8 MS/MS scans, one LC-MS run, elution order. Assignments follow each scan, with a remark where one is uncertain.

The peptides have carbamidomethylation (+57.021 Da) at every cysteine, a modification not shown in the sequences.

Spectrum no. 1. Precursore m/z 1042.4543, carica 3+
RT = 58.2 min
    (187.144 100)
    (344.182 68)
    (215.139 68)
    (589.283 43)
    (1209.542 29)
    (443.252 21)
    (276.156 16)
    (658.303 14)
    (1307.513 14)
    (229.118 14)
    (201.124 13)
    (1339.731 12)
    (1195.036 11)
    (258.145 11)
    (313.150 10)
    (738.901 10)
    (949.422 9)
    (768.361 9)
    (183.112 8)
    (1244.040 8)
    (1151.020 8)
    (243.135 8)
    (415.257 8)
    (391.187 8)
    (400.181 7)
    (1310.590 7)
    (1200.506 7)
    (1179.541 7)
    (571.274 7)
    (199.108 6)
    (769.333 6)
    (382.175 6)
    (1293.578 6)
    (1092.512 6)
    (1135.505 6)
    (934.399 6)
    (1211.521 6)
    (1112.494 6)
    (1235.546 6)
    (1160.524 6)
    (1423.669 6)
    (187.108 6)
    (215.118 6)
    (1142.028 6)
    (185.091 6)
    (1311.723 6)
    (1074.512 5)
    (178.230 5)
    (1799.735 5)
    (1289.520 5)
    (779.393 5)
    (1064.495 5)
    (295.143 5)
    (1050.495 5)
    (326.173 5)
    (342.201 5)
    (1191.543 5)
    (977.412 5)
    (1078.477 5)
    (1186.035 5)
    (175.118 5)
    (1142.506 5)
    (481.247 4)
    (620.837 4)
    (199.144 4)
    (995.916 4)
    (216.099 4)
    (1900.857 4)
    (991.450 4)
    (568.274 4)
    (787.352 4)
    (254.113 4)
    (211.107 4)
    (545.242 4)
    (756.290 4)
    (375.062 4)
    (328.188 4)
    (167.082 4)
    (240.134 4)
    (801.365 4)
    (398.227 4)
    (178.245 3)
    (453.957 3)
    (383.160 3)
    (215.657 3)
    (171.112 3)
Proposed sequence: TLEVVS(+79.97)PSQSVTGSAGHTPYYQS(+79.97)PTDEK
Confidence: 55%
Other contenders: TLEVVSPSQSVTGS(+79.97)AGHTPYYQS(+79.97)PTDEK 20%; TLEVVSPS(+79.97)QSVTGSAGHTPYYQS(+79.97)PTDEK 5%; TLEVVSPSQS(+79.97)VTGSAGHTPYYQS(+79.97)PTDEK 5%
The site of the modification is ambiguous.
From protein: Microtubule-associated protein 1B (Map1b, P14873)
What each peak is, assuming the first: 167.082 -> internal PS-H2O, 171.112 -> internal TP-CO, 183.112 -> internal VT-H2O, 185.091 -> internal PS, 187.108 -> internal SV, 187.144 -> a2, 199.108 -> internal TP, 199.144 -> internal VV, 201.124 -> internal VT, 211.107 -> internal EV-H2O, 215.139 -> b2, 216.099 -> internal SQ, 229.118 -> internal EV, 243.135 -> internal LE, 258.145 -> y2-H2O, 276.156 -> y2, 295.143 -> y5++, 313.150 -> internal PSQ, 326.173 -> b3-H2O, 328.188 -> internal EVV, 342.201 -> internal LEV, 344.182 -> b3, 391.187 -> y3, 400.181 -> internal PSQS, 415.257 -> a4, 443.252 -> b4, 571.274 -> y5-H2O, 589.283 -> y5, 658.303 -> y6-H3PO4, 756.290 -> y6, 949.422 -> y8-H3PO4, 1112.494 -> y9-H3PO4, 1200.506 -> y22-NH3++, 1209.542 -> y10-H3PO4, 1289.520 -> y10-H2O, 1307.513 -> y10, 1310.590 -> y11-H3PO4, 1799.735 -> y16-H2O

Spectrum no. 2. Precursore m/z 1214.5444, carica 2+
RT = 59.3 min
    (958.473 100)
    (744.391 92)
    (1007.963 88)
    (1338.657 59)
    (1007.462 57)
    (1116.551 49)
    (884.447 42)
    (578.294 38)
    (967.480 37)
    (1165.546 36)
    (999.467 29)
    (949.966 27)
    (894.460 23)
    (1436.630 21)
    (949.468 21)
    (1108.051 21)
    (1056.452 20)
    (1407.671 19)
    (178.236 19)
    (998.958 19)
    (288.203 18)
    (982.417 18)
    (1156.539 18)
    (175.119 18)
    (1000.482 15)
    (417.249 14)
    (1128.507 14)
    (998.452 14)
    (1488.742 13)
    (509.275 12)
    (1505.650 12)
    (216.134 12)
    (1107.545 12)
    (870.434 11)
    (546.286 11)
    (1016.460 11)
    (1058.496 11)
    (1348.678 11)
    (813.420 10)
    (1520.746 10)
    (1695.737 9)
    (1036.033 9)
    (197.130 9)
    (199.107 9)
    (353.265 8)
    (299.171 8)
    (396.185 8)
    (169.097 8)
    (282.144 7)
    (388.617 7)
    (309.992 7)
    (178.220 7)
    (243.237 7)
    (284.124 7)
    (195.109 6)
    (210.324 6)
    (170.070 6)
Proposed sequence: SKTPPSNLS(+79.97)PIEDAS(+79.97)PTEELR
Confidence: 90%
Other contenders: none found
Precursor error: +5.5 ppm; From protein: Protein bassoon (Bsn, O88737); Order not shown by the fragments: S1-K2, P4-S9, P10-D13, A14-S15, P16-T17
What each peak is: 175.119 -> y1, 199.107 -> b2-NH3, 216.134 -> b2, 282.144 -> internal PPS, 288.203 -> y2, 299.171 -> b3-H2O, 396.185 -> internal PPSN, 417.249 -> y3, 509.275 -> internal PPSNL, 546.286 -> y4, 744.391 -> y6, 884.447 -> y8-H3PO4, 894.460 -> b9-H3PO4, 982.417 -> y8, 999.467 -> y9-H3PO4, 1007.462 -> y18-H3PO4++, 1007.963 -> y18-H3PO4++ iso1, 1056.452 -> y18++, 1128.507 -> y10-H3PO4, 1165.546 -> precursor-H3PO4++, 1338.657 -> y12-H3PO4, 1348.678 -> b13-H3PO4, 1436.630 -> y12, 1505.650 -> y13-H3PO4

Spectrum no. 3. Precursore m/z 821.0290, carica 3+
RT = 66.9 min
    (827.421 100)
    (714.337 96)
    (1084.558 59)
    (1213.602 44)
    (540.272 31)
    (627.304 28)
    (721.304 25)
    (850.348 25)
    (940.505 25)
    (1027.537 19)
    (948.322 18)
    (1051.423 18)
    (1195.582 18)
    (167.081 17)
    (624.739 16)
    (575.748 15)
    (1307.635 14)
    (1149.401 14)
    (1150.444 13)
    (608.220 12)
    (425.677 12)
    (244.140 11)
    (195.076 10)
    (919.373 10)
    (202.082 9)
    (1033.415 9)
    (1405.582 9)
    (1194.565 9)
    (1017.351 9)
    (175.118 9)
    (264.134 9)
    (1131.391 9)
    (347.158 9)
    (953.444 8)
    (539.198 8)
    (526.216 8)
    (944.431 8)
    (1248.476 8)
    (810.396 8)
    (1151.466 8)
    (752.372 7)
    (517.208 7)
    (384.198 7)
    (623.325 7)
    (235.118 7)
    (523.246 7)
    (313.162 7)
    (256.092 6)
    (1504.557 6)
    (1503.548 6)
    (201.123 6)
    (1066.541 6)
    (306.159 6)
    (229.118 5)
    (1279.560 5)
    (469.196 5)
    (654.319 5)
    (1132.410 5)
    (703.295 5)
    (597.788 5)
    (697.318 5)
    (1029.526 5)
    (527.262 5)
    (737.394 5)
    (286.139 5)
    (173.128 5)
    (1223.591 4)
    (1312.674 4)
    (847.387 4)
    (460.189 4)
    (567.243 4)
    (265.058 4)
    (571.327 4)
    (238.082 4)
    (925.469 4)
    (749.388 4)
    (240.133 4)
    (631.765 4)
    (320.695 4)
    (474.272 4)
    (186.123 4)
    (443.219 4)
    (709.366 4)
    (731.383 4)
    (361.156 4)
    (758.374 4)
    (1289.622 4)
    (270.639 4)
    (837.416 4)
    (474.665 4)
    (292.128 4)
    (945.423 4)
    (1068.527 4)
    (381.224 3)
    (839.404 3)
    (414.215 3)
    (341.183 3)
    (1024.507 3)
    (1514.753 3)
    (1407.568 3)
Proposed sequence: RSS(+79.97)AGS(+79.97)LESNVEGSIISSPHMR
Confidence: 85%
Other contenders: RS(+79.97)SAGS(+79.97)LESNVEGSIISSPHMR 15%
The site of the modification is ambiguous.
Precursor error: +5.9 ppm; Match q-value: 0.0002; From protein: IQ motif and Sec7 domain 1 (Iqsec1, E9PUA3); Order not shown by the fragments: R1-S2, S3-G5, S6-E8, S9-N10
What each peak is, assuming the first: 173.128 -> internal SI-CO, 175.118 -> y1, 201.123 -> internal SI, 202.082 -> internal SN, 229.118 -> internal VE, 235.118 -> internal PH, 244.140 -> b2, 270.639 -> y4++, 286.139 -> internal VEG, 306.159 -> y2, 313.162 -> b3-H3PO4, 361.156 -> b7-H3PO4++, 384.198 -> b4-H3PO4, 414.215 -> y7++, 425.677 -> b8-H3PO4++, 443.219 -> y3, 469.196 -> b9-H3PO4++, 474.665 -> b8++, 523.246 -> y4-NH3, 526.216 -> b10-H3PO4++, 539.198 -> b5, 540.272 -> y4, 575.748 -> b11-H3PO4++, 608.220 -> b6-H3PO4, 624.739 -> b11++, 627.304 -> y5, 714.337 -> y6, 721.304 -> b7-H3PO4, 810.396 -> y7-NH3, 827.421 -> y7, 850.348 -> b8-H3PO4, 940.505 -> y8, 948.322 -> b8, 1017.351 -> b9-H2O, 1027.537 -> y9, 1051.423 -> b10-H3PO4, 1066.541 -> y10-H2O, 1084.558 -> y10, 1131.391 -> b10-H2O, 1149.401 -> b10, 1195.582 -> y11-H2O, 1213.602 -> y11, 1248.476 -> b11, 1312.674 -> y12, 1503.548 -> b14-H2O, 1504.557 -> b14-H2O iso1

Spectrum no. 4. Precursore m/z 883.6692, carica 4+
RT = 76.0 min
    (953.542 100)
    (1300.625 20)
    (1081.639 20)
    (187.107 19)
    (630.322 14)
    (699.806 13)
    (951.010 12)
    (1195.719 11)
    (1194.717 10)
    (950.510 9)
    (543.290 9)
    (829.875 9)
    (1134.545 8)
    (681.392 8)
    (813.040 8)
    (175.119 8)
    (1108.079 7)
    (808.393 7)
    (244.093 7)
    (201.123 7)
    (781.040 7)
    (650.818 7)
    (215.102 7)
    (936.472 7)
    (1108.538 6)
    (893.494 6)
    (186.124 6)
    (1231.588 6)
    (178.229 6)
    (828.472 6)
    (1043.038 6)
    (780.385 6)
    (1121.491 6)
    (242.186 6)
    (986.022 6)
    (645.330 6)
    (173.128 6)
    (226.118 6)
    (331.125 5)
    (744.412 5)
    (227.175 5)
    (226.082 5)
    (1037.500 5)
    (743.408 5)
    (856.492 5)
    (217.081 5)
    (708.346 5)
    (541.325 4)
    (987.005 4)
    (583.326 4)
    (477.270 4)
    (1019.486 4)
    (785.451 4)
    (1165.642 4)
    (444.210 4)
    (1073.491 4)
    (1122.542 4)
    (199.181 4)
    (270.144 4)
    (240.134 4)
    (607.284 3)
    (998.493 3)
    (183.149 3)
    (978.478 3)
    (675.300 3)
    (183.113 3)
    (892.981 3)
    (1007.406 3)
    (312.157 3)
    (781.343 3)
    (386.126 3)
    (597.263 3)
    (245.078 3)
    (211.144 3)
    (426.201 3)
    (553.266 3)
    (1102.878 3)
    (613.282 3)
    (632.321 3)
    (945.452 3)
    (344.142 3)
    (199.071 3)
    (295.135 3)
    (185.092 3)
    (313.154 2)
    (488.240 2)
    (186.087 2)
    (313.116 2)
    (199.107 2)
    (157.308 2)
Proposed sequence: ISENYSDKS(+79.97)DVENADESSSSILKPLISPAAER
Confidence: 50%
Other contenders: ISENYS(+79.97)DKSDVENADESSSSILKPLISPAAER 45%
The site of the modification is ambiguous.
From protein: Electrogenic sodium bicarbonate cotransporter 1 (Slc4a4, O88343)
What each peak is, assuming the first: 173.128 -> a2, 175.119 -> y1, 183.113 -> b2-H2O, 183.149 -> internal PL-CO, 185.092 -> internal SP, 186.087 -> internal NA, 187.107 -> internal DV-CO, 199.071 -> internal SE-H2O, 199.181 -> internal IL-CO, 201.123 -> b2, 211.144 -> internal PL, 215.102 -> internal DV, 217.081 -> internal SE, 226.082 -> internal EN-H2O, 227.175 -> internal IL, 240.134 -> internal PAA, 242.186 -> internal LK, 244.093 -> internal EN, 245.078 -> internal DE, 312.157 -> b3-H2O, 313.116 -> internal SEN-H2O, 331.125 -> internal SEN, 426.201 -> b4-H2O, 444.210 -> b4, 477.270 -> y9++, 541.325 -> y10++, 543.290 -> y5, 630.322 -> y6, 675.300 -> b12-H3PO4++, 743.408 -> y7, 828.472 -> y16++, 856.492 -> y8, 892.981 -> y17++, 950.510 -> y18++, 951.010 -> y18++ iso1, 953.542 -> y9, 986.022 -> y19++, 1043.038 -> y20++, 1081.639 -> y10, 1121.491 -> b10-H3PO4, 1194.717 -> y11, 1195.719 -> y11 iso1

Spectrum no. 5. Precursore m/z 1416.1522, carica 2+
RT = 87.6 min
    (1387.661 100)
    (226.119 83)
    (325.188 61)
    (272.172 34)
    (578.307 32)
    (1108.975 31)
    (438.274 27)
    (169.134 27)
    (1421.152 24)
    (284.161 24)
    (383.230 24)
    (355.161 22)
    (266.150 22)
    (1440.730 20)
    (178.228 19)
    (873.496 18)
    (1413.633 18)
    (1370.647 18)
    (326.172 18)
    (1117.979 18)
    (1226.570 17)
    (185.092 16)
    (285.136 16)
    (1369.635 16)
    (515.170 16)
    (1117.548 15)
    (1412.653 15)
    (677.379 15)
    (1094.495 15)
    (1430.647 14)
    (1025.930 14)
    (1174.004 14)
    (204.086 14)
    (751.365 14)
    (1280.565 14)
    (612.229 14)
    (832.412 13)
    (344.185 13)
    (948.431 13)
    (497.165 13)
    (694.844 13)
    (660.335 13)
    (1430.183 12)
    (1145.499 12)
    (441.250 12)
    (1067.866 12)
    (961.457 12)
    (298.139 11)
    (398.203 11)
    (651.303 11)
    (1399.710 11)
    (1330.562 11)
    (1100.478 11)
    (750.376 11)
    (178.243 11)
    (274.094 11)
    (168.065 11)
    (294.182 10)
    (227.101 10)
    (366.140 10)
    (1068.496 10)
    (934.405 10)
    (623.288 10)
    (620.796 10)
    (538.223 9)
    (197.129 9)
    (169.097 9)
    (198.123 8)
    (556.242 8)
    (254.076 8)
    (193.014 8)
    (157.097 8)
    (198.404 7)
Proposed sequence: no peptide assigned

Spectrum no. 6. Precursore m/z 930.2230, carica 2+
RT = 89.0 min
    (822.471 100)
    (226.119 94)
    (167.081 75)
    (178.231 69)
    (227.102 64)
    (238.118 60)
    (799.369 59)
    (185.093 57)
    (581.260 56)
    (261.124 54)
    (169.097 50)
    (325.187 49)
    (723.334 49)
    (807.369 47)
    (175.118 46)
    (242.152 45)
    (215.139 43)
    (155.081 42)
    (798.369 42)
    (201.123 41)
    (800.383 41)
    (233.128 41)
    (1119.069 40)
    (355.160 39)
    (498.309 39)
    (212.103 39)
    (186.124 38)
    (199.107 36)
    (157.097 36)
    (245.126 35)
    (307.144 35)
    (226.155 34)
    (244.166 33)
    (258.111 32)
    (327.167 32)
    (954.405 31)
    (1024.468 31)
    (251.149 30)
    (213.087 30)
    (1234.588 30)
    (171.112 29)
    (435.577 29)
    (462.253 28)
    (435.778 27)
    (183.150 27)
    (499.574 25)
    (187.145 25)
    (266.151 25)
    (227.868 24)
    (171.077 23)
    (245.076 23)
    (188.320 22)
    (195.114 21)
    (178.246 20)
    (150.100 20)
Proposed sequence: none found

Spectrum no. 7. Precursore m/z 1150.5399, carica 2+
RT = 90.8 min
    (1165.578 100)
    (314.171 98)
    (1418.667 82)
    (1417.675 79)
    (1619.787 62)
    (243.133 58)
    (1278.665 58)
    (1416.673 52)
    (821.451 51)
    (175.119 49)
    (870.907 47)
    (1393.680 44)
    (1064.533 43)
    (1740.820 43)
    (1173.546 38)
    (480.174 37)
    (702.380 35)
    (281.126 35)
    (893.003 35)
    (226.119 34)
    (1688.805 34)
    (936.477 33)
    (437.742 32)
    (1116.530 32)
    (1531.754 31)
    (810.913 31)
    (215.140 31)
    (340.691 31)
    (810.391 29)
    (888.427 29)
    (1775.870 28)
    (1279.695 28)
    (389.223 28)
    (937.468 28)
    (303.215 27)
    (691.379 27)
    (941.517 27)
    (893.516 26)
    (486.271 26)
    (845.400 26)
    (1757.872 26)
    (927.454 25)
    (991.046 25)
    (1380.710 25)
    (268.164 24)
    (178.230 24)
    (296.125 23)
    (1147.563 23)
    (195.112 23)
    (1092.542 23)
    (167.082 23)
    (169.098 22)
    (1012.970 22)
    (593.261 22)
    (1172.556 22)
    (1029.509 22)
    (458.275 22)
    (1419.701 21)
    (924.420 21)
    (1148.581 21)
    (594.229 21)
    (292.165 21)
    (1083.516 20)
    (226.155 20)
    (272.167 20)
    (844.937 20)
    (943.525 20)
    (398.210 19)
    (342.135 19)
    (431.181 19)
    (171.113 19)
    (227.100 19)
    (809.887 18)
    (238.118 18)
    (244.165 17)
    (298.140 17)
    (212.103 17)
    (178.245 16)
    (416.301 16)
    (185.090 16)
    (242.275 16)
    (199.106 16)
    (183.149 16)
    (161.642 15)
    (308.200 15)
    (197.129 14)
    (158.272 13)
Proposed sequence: ELALSS(+79.97)PEDLTQDFEELKR
Confidence: 85%
Other contenders: ELALS(+79.97)SPEDLTQDFEELKR 10%
The site of the modification is ambiguous.
Precursor error: +1.4 ppm; From protein: Microtubule-associated protein 1A (Map1a, Q9QYR6); Order not shown by the fragments: E1-L2, L4-S6, P7-E8, F14-E16
What each peak is, assuming the first: 175.119 -> y1, 215.140 -> a2, 243.133 -> b2, 303.215 -> y2, 314.171 -> b3, 416.301 -> y3, 810.391 -> y13++, 821.451 -> y6, 888.427 -> y15-H3PO4++, 924.420 -> b9-H3PO4, 936.477 -> y7, 1064.533 -> y8, 1147.563 -> y9-H2O, 1165.578 -> y9, 1278.665 -> y10, 1393.680 -> y11, 1619.787 -> y13, 1688.805 -> y14-H3PO4

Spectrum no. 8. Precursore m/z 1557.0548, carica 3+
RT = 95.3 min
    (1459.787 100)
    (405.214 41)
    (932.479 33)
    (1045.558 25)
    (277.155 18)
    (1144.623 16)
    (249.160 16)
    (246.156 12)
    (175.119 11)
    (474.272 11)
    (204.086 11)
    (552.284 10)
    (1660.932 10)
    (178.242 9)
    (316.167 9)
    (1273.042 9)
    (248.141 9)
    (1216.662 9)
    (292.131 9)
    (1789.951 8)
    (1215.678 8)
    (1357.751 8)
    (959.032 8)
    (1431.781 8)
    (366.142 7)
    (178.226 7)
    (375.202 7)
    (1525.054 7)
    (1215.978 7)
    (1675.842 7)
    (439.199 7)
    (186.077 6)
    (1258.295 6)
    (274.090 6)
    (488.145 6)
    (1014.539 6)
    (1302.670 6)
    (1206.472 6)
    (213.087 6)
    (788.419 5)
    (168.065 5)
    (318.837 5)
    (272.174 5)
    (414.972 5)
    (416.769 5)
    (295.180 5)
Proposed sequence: IYQFPDCDS(+79.97)DEDEDFKLQDQALKESIPFAVIGSNTVVEAR
Confidence: 60%
Other contenders: IYQFPDCDSDEDEDFKLQDQALKES(+79.97)IPFAVIGSNTVVEAR 30%
The site of the modification is ambiguous.
From protein: Septin-4 (Septin4, P28661)
What each peak is, assuming the first: 175.119 -> y1, 213.087 -> internal PD, 246.156 -> y2, 249.160 -> a2, 277.155 -> b2, 292.131 -> internal YQ, 316.167 -> internal PFA, 375.202 -> y3, 405.214 -> b3, 439.199 -> internal YQF, 474.272 -> y4, 488.145 -> internal PDCD, 552.284 -> b4, 788.419 -> y7, 932.479 -> y9, 959.032 -> y18++, 1045.558 -> y10, 1144.623 -> y11, 1215.678 -> y12, 1459.787 -> y14

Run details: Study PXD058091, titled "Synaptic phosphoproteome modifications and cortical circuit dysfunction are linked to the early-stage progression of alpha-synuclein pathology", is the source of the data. The origin of the sample is Mus musculus. Conditions of this sample: strain: C57; material: sensorimotor cortex homogenate; treatment: monomeric alpha-synuclein (control); time: 3 months post-injection; extract: phosphopeptide enrichment (PolyMAC). The peptides come from proteins digested with trypsin. MS/MS on Orbitrap Fusion Lumos, fragmentation by HCD.